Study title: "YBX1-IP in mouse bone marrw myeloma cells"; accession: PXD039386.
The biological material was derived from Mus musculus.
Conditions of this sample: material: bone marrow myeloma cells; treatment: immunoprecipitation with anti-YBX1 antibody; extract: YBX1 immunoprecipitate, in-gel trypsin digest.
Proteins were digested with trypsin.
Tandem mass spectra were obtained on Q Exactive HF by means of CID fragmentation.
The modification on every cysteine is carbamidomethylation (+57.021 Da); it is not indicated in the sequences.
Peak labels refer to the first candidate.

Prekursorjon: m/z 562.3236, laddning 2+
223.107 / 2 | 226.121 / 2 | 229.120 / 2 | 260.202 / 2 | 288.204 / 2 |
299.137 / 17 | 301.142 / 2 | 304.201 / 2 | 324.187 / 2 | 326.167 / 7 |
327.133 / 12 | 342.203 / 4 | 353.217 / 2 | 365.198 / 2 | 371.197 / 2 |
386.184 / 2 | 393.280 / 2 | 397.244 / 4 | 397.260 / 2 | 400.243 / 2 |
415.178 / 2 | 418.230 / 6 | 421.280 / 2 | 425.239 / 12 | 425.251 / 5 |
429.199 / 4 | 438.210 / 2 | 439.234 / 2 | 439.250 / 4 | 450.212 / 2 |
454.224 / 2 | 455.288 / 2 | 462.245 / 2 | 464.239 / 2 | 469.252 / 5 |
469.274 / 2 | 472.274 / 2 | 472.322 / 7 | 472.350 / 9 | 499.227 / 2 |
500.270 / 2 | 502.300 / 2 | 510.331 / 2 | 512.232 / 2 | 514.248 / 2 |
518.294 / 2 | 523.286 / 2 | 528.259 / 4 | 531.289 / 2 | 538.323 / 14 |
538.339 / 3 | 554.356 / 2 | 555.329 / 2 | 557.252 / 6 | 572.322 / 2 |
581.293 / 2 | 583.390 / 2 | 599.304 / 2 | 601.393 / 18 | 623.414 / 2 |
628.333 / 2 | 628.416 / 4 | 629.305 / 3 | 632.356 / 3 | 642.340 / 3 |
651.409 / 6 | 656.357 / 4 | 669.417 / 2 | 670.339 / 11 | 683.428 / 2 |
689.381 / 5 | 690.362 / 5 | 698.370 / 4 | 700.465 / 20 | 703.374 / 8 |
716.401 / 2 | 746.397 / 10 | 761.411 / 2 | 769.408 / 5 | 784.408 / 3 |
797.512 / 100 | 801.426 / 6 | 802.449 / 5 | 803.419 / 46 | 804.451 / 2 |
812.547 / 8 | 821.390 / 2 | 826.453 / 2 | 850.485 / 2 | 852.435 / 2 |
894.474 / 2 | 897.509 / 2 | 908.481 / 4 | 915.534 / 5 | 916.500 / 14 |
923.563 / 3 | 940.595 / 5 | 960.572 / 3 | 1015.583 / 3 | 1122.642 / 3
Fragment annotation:
797.51 y7
700.47 y6
601.39 y5
299.14 a2
538.32 internal PVEVL
425.24 internal PVEV
327.13 b2
472.35 y4
651.41 internal PVEVLL
342.20 internal EVL
960.57 y8
472.27 y8-NH3^2
260.20 y2
455.29 internal EVLL
683.43 y6-NH3
583.39 y5-H2O
Sequence: YYPVEVLLK, probability 0.99
PTMs: none
Chemical formula: C56H86N10O14
Error: +0.1 ppm
Share of listed intensity explained: 42%
Cleavages seen: 6 of 8
Species: Mus musculus
Measured neutral mass: 1122.633 Da
Stretches of unproven order: V6-L7, L8-K9